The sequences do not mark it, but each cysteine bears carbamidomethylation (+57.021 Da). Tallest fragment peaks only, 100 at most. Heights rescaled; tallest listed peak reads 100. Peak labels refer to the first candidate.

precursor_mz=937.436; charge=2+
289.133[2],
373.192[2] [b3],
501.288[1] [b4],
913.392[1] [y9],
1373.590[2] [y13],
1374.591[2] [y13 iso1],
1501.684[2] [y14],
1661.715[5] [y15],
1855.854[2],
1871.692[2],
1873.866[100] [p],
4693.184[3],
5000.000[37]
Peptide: LVCKPEYAYGETGSGDK
Match confidence: probable, 90%
PTMs: only the fixed ones; Elemental formula: C81H124N20O29S; Matched intensity: 72%; Cleavages seen: 4 of 16; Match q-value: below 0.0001; Neutral mass: 1872.857 Da; Order not fixed by the main ion series: L1-V2, P5-A8, Y9-K17

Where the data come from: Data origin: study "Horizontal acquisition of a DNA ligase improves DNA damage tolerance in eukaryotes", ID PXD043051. The sample is from Adineta vaga. Recorded for this sample: material: whole animal soluble protein extract. The proteins had been digested by trypsin. The peptides were measured on timsTOF Pro.